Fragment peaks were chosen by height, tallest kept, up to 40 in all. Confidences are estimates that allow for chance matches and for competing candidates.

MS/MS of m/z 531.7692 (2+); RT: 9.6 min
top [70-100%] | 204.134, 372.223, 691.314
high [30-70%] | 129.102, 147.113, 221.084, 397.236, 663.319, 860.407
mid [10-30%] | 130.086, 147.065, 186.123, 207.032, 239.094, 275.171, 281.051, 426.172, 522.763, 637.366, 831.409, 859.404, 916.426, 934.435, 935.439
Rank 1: GN[Ammonia-loss]DRPPAPAGK (moderate, 70%)
Assigned peaks: 691.31: b7+, 204.13: y2+, 372.22: y4+, 129.10: y1-H2O+, 663.32: a7+, 147.11: y1+, 397.24: y8++, 426.17: b4+, 130.09: y1-NH3+, 916.43: b10+, 831.41: a9+, 859.40: b9+, 186.12: y2-H2O+, 637.37: y7+, 275.17: y3+, 522.76: precursor-H2O++

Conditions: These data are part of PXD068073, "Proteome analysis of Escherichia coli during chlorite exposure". The sample comes from Escherichia coli. Escherichia coli Spy chaperone was purified and analysed by mass spectrometry for methionine oxidation. Purified Spy was left untreated, oxidised in vitro with H2O2, or oxidised and then treated with MsrP. The design tests whether MsrP reduces Spy methionine sulfoxide. Proteins were cut into peptides with trypsin. MS instrument: Orbitrap Astral.